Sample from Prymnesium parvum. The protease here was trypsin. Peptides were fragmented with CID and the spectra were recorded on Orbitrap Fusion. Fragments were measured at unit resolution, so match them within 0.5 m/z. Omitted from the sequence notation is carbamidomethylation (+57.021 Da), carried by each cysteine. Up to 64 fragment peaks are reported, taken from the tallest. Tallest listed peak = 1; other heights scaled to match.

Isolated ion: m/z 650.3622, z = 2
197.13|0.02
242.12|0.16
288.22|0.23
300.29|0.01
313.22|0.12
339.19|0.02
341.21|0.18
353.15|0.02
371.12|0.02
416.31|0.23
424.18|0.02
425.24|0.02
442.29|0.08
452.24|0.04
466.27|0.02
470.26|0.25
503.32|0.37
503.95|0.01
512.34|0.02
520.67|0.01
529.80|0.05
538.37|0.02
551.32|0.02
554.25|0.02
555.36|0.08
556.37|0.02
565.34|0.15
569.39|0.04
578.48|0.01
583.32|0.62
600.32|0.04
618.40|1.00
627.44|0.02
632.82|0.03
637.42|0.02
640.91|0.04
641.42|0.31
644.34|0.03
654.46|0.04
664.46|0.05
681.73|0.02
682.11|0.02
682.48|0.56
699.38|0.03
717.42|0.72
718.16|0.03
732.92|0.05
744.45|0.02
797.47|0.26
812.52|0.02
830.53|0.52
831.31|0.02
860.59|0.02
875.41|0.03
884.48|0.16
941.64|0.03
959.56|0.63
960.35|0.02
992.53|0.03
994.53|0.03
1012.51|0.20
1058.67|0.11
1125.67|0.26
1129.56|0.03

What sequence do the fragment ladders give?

The uncharged mass of the precursor at m/z 650.3622 (2+) is 1298.710 Da.

y series from the C-terminal end, starting value H2O + H+ (19.018):
y2 288.22: +269.20 = a gap that fits L/I + R (order open)
y3 416.31: +128.09 = K/Q
y4 503.32: +87.01 = S
y5 618.40: +115.08 = D
y6 717.42: +99.02 = V
y7 830.53: +113.11 = L/I
y8 959.56: +129.03 = E
y9 1058.67: +99.11 = V
y10 1129.56: +70.89 = A
End of the y ladder to MH+: 170.16 = a gap that fits A + V, or G + L/I (order open)

b fragments, read from the N-terminus, starting with one proton (1.007):
b(n) 242.12: +241.11 = a gap that fits K/Q + L/I (order open)
b(n) 341.21: +99.09 = V
b(n) 470.26: +129.05 = E
b(n) 583.32: +113.06 = L/I
b(n) 682.48: +99.16 = V
b(n) 797.47: +114.99 = D
b(n) 884.48: +87.01 = S
b(n) 1012.51: +128.03 = K/Q
b(n) 1125.67: +113.16 = L/I
Gap from the last b ion to MH+ - H2O: 156.04 = R

Result: [170.16 Da]AVELVDS(K/Q)LR, incomplete where a mass is shown. L = Leu or Ile.

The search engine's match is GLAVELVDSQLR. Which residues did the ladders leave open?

GL weighs 170.106, for the gap of 170.16.
The whole peptide comes to 1298.719 Da, against 1298.710 measured.

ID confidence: near certain, 99%
Peak assignments:
b3+ 242.12
y2+ 288.22
a4+ 313.22
b4+ 341.21
y3+ 416.31
a5+ 442.29
b5-H2O+ 452.24
b5+ 470.26
y4+ 503.32
y9++ 529.80
a6+ 555.36
b6-H2O+ or y10++ 565.34
b6+ 583.32
y5-H2O+ 600.32
y5+ 618.40
precursor-H2O++ 641.42
a7+ 654.46
b7-H2O+ 664.46
b7+ 682.48
y6-H2O+ 699.38
y6+ 717.42
b8+ 797.47
y7-H2O+ 812.52
y7+ 830.53
b9+ 884.48
y8-H2O+ 941.64
y8+ 959.56
b10-H2O+ 994.53
b10+ 1012.51
y9+ 1058.67
b11+ 1125.67
y10+ 1129.56